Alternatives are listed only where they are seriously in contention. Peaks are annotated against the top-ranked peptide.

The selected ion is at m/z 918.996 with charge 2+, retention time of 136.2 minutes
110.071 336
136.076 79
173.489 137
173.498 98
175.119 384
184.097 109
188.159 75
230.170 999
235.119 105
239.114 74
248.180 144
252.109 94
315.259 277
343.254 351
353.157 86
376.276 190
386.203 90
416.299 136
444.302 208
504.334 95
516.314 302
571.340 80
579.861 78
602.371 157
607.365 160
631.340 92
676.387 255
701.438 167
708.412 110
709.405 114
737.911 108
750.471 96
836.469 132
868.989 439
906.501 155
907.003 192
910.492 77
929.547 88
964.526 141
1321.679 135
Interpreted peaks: 175.119 is y1 | 516.314 is y3 | 631.340 is y4 | 343.254 is b1 | 444.302 is b2 | 607.365 is b3 | 708.412 is b4 | 836.469 is b5 | 964.526 is b6 | 1321.679 is b9 | 386.203 is y2-NH3 | 315.259 is a1 | 910.492 is precursor-NH3^2 | 136.076 is imm Y | 230.170 is intact tag
Possible sequences:
- [+229.1629]-LTYTQQLEDLK[+100.0160]R, 0.90
Elemental formula: C78[13C]4H134N19[15N]O27; Calculated mass: 1835.9832 Da; Explained intensity: 50%; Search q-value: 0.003; Stretches of unproven order: L7-E8, L10-K11

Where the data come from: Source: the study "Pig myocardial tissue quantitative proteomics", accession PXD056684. Sample organism: Sus scrofa domesticus. Sample conditions: strain: Large White; material: myocardial tissue. Protease: trypsin. The instrument was Orbitrap Fusion, and the fragmentation method was HCD.